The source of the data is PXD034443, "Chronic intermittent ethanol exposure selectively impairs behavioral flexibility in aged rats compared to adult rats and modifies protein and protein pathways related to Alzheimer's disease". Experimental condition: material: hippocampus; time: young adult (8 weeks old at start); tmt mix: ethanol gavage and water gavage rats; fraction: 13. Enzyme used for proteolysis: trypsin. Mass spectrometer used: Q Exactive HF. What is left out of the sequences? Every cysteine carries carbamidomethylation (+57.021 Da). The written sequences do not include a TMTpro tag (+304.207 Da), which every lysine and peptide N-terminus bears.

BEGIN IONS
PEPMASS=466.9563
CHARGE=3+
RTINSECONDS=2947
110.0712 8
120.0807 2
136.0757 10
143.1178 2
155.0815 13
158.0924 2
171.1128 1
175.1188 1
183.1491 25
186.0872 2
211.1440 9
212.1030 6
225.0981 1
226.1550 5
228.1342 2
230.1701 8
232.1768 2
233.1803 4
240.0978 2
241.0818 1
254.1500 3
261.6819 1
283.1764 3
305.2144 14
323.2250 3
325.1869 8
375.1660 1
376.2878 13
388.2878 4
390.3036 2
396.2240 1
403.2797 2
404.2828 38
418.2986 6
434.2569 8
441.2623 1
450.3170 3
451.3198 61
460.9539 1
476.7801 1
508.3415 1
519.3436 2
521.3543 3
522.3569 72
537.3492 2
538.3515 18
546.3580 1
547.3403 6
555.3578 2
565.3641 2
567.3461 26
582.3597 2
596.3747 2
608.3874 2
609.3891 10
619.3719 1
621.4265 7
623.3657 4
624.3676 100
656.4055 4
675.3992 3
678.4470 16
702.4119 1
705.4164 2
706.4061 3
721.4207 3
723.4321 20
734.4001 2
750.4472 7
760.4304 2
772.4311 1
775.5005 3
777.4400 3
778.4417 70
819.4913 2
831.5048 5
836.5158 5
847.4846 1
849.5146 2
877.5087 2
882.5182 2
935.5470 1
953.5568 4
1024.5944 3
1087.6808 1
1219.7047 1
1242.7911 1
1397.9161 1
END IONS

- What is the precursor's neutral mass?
  1397.847 Da, the result of (m/z minus 1.00728) times 3.

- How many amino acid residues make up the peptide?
  8 residues long.

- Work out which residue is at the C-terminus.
  It is lysine (K).

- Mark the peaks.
  451.3198: y1, 522.3569: y2, 261.6819: y2^2+, 621.4265: y3, 678.4470: y4, 775.5005: y5, 404.2828: b1, 567.3461: b2, 624.3676: b3, 721.4207: b4, 778.4417: b5, 877.5087: b6, 760.4304: b5-H2O, 376.2878: a1, 596.3747: a3, 750.4472: a5, 849.5146: a6, 460.9539: precursor-H2O^3+, 143.1178: internal VA-CO, 155.0815: internal GP, 171.1128: internal VA, 212.1030: internal GPG, 228.1342: internal GVA, 254.1500: internal PGV, 325.1869: internal PGVA, 375.1660: internal YGPG, 136.0757: imm(Y), 305.2144: tag ion

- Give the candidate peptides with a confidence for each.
  VYGPGVAK
Confidence: near certain, 99%

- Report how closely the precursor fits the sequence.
  Error -4.1 ppm vs. calculated m/z 466.9582.

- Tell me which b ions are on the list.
  b1, b2, b3, b4, b5 and b6.